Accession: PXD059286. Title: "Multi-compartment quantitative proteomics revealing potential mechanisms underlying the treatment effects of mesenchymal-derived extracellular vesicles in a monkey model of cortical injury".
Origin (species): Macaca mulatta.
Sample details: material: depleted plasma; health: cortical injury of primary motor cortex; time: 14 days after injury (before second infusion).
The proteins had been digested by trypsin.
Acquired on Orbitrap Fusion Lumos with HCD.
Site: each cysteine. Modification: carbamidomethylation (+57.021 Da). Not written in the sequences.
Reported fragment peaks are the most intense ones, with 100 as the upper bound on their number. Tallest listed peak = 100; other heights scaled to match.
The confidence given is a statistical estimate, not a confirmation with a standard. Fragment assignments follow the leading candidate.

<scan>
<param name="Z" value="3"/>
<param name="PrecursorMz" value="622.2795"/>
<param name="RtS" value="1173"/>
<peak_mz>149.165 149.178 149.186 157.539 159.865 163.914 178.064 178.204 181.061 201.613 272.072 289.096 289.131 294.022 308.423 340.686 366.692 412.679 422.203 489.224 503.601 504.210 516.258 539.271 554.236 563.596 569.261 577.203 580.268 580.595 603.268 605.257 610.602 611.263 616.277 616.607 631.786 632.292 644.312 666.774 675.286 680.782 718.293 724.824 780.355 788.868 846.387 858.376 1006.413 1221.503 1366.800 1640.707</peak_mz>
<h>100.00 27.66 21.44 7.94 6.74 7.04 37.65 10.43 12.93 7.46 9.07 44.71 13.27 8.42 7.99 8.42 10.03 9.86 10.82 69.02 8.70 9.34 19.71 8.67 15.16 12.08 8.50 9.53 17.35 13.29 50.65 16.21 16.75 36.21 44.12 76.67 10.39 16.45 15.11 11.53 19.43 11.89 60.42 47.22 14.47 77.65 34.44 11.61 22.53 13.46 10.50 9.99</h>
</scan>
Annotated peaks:
y4: 489.224
y5: 603.268
y6: 718.293
y7: 846.387
y8: 1006.413
y9++: 554.236
y10: 1221.503
y10++: 611.263
y11++: 675.286
y12++: 724.824
y13++: 788.868
b2: 289.096
b4: 516.258
b5: 644.312
b10++: 631.786
y11-NH3++: 666.774
y13-NH3++: 780.355
b2-NH3: 272.072
parent-H2O+++: 616.277
parent-NH3+++: 616.607
internal CK: 289.131
Leading candidate: CQKVQNTCKDNPCGR - 0.99
PTMs: only the fixed ones | Calculated monoisotopic mass: 1863.8138 Da | Precursor mass error: +1.5 ppm | Bond coverage: 10 of 14 | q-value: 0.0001 | Observed mass: 1863.817 Da | Order taken from the database: C1-Q2, P12-R15